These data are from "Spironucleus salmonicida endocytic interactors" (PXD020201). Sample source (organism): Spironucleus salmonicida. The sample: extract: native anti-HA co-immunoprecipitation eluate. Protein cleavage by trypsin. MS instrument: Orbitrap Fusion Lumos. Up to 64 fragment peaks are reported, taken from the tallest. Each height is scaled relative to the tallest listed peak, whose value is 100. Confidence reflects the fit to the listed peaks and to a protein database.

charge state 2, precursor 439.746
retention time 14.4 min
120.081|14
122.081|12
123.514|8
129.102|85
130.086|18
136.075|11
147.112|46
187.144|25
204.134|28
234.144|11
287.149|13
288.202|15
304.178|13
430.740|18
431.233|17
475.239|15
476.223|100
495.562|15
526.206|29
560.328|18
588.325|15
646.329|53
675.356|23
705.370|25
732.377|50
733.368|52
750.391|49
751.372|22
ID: FRGNLSGK
Probability: 0.99
Other possibilities: -
Mods: none | Chemical formula: C38H63N13O11 | Cleavages seen: 5 of 7 | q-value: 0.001 | Source protein: DNA-directed RNA polymerase subunit (SS50377_14760, V6LKV8) | Organism: Spironucleus salmonicida
Ion assignments:
m/z 129.102: y1-H2O
m/z 732.377: b7
m/z 147.112: y1
m/z 204.134: y2
m/z 675.356: b6
m/z 560.328: a5
m/z 430.740: p-H2O(2+)
m/z 130.086: y1-NH3
m/z 431.233: p-NH3(2+)
m/z 475.239: b4
m/z 588.325: b5
m/z 120.081: imm(F)
m/z 287.149: b2-NH3
m/z 304.178: b2